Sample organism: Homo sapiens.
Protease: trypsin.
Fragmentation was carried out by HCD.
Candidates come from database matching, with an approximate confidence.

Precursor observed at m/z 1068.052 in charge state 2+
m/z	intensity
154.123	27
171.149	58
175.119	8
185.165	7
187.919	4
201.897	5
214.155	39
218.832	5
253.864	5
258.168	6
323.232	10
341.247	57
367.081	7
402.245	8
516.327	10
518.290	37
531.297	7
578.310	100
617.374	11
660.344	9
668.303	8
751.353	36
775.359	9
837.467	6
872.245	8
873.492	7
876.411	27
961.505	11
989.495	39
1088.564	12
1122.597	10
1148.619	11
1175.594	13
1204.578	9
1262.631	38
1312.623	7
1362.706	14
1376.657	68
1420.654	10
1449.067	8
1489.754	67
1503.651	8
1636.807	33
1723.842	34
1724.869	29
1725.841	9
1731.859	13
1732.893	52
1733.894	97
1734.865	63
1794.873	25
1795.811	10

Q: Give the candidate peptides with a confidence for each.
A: VLQASFLNSSVLTDEELNR - 0.99

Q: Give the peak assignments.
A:
y1: 175.119
a2: 185.165
y3: 402.245
y4: 531.297
y6: 775.359
b8: 873.492
y7: 876.411
y8: 989.495
y9: 1088.564
y10: 1175.594
y11: 1262.631
y12: 1376.657
y13: 1489.754
y14: 1636.807
y15: 1723.842
y16: 1794.873

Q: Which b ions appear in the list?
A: b8.

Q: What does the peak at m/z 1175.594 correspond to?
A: m/z: 1175.594 | Ion: y10 | Description: the last 10 residues (SVLTDEELNR), charge 1+

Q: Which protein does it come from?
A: Zinc fingers and homeoboxes protein 1 (ZHX1, Q9UKY1), residues 582 to 600.

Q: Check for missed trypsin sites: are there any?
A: None.